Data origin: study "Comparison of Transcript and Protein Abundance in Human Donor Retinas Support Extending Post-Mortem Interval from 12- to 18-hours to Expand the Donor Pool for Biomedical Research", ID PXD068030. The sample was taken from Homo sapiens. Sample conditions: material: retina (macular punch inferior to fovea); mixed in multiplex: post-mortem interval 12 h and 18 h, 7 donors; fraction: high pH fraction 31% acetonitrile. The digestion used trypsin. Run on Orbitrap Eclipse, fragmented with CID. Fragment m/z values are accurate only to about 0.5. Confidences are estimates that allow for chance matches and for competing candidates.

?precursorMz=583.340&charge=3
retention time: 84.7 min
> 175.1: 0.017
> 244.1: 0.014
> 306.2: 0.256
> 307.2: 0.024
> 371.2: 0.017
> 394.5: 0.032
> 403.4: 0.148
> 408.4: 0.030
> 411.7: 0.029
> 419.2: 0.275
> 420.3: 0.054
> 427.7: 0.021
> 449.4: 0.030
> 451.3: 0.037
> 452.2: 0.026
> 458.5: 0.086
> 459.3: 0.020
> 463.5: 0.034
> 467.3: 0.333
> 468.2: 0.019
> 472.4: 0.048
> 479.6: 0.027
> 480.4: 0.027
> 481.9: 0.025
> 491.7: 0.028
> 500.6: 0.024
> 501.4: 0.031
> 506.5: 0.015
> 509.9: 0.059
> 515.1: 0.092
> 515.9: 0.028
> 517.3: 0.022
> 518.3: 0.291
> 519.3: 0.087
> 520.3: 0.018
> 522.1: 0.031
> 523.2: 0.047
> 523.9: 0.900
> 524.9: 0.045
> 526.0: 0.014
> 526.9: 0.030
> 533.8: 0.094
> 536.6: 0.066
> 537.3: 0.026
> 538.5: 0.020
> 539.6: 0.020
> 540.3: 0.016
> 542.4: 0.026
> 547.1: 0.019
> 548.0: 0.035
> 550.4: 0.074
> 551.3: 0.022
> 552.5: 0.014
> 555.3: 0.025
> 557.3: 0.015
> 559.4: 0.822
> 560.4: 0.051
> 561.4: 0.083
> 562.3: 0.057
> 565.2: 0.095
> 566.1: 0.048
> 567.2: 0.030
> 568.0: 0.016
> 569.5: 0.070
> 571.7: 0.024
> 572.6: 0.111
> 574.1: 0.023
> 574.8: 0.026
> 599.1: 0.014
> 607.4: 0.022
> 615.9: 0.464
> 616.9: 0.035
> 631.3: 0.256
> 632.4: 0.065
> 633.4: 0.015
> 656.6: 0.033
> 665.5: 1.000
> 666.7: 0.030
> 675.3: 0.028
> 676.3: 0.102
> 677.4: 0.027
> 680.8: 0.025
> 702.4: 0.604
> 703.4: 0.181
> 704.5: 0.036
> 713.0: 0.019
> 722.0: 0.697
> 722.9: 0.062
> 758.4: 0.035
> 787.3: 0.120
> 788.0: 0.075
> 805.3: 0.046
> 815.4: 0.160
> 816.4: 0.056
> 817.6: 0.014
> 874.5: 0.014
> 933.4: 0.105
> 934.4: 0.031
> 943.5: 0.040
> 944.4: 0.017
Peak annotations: 306.2 -> y2 +MR, 419.2 -> y3 +L, 518.3 -> y4 +V, 631.3 -> y5 +L, 702.4 -> y6 +A, 815.4 -> y7 +I, 943.5 -> y8 +Q, 676.3 -> b4, 805.3 -> b5 +E, 403.4 -> b5^2, 933.4 -> b6 +Q, 467.3 -> b6^2, 523.9 -> b7^2 +I, 559.4 -> b8^2 +A, 615.9 -> b9^2 +L, 665.5 -> b10^2 +V, 722.0 -> b11^2 +L, 787.3 -> b12^2 or b5-H2O, 420.3 -> y3 isotope, 519.3 -> y4 isotope, 632.4 -> y5 isotope, 677.4 -> b4 isotope, 703.4 -> y6 isotope, 816.4 -> y7 isotope, 934.4 -> b6 isotope, 944.4 -> y8 isotope
Suggested sequence: (tmtpro)-GSLNEQIALVLMR
Estimated probability: 99%
Chemical formula: C70[13C]7H135N19[15N]2O22S; Explained intensity: 73%; Bonds covered: 8 of 12; Source protein: Acyl-CoA-binding domain-containing protein 5 (ACBD5, Q5T8D3); Position in protein: 443-455; Neutral mass: 1746.998 Da; Residues the ladder does not order: G1-N4, M12-R13